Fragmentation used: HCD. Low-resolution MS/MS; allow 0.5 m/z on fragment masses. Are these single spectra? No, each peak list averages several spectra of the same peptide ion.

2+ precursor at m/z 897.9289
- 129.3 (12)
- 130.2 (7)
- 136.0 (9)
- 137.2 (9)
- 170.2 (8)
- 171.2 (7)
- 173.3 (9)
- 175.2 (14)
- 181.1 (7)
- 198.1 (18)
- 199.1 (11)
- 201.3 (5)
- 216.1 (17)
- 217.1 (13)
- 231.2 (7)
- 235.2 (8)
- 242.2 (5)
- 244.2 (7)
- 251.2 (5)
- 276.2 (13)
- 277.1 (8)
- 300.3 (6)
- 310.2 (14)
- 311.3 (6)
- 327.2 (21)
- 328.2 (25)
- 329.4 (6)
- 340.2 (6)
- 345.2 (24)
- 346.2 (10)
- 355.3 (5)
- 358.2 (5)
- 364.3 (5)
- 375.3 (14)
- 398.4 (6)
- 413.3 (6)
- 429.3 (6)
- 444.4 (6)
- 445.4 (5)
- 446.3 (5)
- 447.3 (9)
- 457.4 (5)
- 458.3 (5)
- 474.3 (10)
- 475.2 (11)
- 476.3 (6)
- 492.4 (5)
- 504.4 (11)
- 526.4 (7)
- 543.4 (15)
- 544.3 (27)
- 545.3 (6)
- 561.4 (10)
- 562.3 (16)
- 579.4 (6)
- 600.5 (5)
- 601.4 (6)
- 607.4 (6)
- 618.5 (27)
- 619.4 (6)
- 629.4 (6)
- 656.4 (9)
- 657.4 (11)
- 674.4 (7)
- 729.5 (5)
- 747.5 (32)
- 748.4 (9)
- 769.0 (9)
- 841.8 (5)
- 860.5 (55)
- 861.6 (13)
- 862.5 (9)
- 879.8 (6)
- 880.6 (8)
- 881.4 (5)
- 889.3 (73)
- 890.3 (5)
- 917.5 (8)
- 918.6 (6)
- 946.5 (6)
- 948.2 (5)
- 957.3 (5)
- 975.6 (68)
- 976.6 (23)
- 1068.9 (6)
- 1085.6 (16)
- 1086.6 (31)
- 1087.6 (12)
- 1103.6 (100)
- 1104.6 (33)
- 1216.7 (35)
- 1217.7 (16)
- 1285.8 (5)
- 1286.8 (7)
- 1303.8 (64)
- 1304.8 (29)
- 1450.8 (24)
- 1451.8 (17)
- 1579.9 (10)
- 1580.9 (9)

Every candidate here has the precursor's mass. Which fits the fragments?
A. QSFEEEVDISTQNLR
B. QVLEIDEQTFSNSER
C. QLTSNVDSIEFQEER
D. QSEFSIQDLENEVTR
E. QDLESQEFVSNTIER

D - QSEFSIQDLENEVTR.

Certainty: 99%
Identified fragments: 175.2 (y1), 198.1 (b2-H2O), 216.1 (b2), 276.2 (y2), 327.2 (b3-H2O), 328.2 (b3-NH3), 345.2 (b3), 375.3 (y3), 474.3 (b4-H2O), 475.2 (b4-NH3), 492.4 (b4), 504.4 (y4), 543.4 (y9-H2O++), 561.4 (b5-H2O), 562.3 (b5-NH3), 579.4 (b5), 601.4 (y5-NH3), 618.5 (y5), 619.4 (y5 iso1), 674.4 (b6-H2O), 729.5 (y6-H2O), 747.5 (y6), 748.4 (y6 iso1), 860.5 (y7), 861.6 (y7 iso1), 889.3 (prec-H2O++), 917.5 (b8-H2O), 975.6 (y8), 976.6 (y8 iso1), 1085.6 (y9-H2O), 1086.6 (y9-NH3), 1087.6 (y9-NH3 iso1), 1103.6 (y9), 1104.6 (y9 iso1), 1216.7 (y10), 1217.7 (y10 iso1), 1285.8 (y11-H2O), 1286.8 (y11-NH3), 1303.8 (y11), 1304.8 (y11 iso1), 1450.8 (y12), 1451.8 (y12 iso1), 1579.9 (y13), 1580.9 (y13 iso1)